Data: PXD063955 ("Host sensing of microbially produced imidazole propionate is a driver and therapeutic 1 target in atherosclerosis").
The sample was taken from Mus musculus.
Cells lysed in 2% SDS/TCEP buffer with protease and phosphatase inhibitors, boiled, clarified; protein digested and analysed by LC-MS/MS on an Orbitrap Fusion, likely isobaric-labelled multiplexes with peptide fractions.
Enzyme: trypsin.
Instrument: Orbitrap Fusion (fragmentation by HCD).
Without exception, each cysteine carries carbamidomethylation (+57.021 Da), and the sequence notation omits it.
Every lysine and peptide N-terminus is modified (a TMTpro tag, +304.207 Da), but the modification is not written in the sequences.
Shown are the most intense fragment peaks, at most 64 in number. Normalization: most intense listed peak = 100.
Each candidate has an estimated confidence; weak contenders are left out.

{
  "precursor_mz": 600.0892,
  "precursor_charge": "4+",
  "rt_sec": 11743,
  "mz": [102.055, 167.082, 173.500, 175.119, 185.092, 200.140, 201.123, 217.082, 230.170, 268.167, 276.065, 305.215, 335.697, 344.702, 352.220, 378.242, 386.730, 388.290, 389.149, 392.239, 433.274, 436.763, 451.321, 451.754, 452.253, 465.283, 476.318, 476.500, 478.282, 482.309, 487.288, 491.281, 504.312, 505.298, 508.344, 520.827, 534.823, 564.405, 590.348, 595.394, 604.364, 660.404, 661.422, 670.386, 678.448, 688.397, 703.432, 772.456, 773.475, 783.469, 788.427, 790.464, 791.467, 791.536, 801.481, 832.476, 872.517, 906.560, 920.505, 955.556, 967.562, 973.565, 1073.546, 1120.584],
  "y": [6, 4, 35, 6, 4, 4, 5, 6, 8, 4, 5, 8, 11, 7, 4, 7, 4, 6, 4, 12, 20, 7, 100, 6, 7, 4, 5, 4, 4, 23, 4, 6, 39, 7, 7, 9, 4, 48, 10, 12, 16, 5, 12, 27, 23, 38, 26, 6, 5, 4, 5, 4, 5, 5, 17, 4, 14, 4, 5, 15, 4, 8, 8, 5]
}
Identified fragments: 451.321 [y1], 564.405 [y2], 678.448 [y3], 791.536 [y4], 906.560 [y5], 433.274 [b1], 504.312 [b2], 688.397 [b4], 801.481 [b5], 872.517 [b6], 973.565 [b7], 661.422 [y3-NH3], 487.288 [b2-NH3], 670.386 [b4-H2O], 783.469 [b5-H2O], 955.556 [b7-H2O], 476.318 [a2], 660.404 [a4], 167.082 [internal PS-H2O], 185.092 [internal PS], 201.123 [internal SI], 276.065 [internal CD], 389.149 [internal CDL], 305.215 [whole tag]
Likeliest peptide: QAPSIATIGSTCDLNLK [secure, 99%]
Mods: only the fixed ones
Elemental formula: C91[13C]14H179N23[15N]4O33S
Monoisotopic mass: 2396.3230 Da
Precursor error: +1.9 ppm
Share of listed intensity explained: 57%
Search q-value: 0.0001
Protein: Filamin-C (Flnc, Q8VHX6)
Measured neutral mass: 2396.328 Da
Residues whose order the peaks leave open: P3-S4, I8-C12